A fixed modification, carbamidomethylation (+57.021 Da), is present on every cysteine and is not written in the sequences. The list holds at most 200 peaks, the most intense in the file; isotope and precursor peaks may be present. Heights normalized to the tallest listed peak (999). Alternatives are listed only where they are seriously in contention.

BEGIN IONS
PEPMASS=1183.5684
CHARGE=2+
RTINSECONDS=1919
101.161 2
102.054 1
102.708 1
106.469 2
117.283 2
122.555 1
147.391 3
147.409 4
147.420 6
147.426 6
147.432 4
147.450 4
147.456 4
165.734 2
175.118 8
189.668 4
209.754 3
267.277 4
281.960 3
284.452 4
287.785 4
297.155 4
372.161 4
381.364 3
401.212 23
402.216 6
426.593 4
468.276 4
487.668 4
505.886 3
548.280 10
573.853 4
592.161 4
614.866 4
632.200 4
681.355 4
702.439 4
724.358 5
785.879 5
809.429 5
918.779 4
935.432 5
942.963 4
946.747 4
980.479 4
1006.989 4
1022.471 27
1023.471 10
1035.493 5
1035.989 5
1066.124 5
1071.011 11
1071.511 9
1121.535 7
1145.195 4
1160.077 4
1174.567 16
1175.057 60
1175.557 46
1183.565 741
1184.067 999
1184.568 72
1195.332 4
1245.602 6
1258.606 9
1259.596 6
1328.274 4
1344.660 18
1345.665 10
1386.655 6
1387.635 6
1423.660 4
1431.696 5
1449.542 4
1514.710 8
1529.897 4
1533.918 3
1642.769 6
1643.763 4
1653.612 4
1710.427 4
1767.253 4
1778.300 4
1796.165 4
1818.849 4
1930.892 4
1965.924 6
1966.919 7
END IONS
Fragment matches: parent++ isotope 1184.067, parent++ 1183.565, parent++ 2nd isotope 1184.568, parent-NH3++ 1175.057, parent-NH3++ isotope 1175.557, y8 1022.471, y3 401.212, b13 1344.660, parent-H2O++ 1174.567, y18++ 1071.011, y4 548.280, y8 isotope 1023.471, b13 isotope 1345.665, y18++ isotope 1071.511, y10 1258.606, y12 1514.710, y1 175.118, b18 isotope 1966.919, y9 1121.535, y13 1642.769, b12 1245.602, y3 isotope 402.216, y11 1386.655, b18 1965.924, y17++ isotope 1035.989, y17++ 1035.493, y7 935.432, b14 1431.696, b8 724.358, b17 1818.849, y13 isotope 1643.763, b10 980.479, y16++ 1006.989, b4 297.155, imm. E 102.054
Proposed sequence: GPAAGEQLQQQHVSCQVFPER (prob. 99%)
PTMs: only the fixed ones
Molecular formula: C100H156N32O33S
Mass error: -0.5 ppm
Intensity explained: 92%

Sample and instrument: Precursor fragmentation: HCD. The sample consists of synthetic peptides.